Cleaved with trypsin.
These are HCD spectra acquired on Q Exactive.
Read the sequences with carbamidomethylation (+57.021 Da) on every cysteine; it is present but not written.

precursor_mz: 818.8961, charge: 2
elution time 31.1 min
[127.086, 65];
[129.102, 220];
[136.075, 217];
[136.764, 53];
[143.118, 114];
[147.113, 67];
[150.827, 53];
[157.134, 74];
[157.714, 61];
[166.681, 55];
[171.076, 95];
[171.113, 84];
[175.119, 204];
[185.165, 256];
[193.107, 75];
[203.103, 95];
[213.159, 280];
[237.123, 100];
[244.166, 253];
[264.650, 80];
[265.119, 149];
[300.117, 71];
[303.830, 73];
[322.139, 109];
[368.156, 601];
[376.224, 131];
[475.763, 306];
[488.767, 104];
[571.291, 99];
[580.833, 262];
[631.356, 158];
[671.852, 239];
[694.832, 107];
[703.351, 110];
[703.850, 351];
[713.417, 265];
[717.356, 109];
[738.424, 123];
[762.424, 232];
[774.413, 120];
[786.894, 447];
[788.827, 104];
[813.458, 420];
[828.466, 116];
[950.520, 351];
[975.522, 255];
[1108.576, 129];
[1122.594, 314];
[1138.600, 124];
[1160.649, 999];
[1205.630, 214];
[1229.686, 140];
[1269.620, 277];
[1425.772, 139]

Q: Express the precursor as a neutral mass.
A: 1635.778 Da; that is (m/z − 1.00728) times 2.

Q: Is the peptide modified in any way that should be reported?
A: Yes, the following: oxidation on M4.

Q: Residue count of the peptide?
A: A total of 13 residues.

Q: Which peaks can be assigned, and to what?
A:
y1+: 147.113
y2+: 244.166
y7+: 828.466
y8+: 975.522
y9+: 1122.594
y10+: 1269.620
y11++: 703.850
b3+: 368.156
y1-H2O+: 129.102
y10-CH4SO+: 1205.630
y11-CH4SO++: 671.852
y11-H2O++: 694.832
a2+: 203.103
parent-CH4SO++: 786.894

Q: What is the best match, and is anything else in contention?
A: TEHM[Oxidation]FFDAERIPK
Confidence: 99%
Probable second peptide in the scan: IVYTPLHGTGNLPVR [z=2] - y1+ 175.119, b2+ 213.159, b3+ 376.224, y8+ 813.458, y9+ 950.520, y11+ 1160.649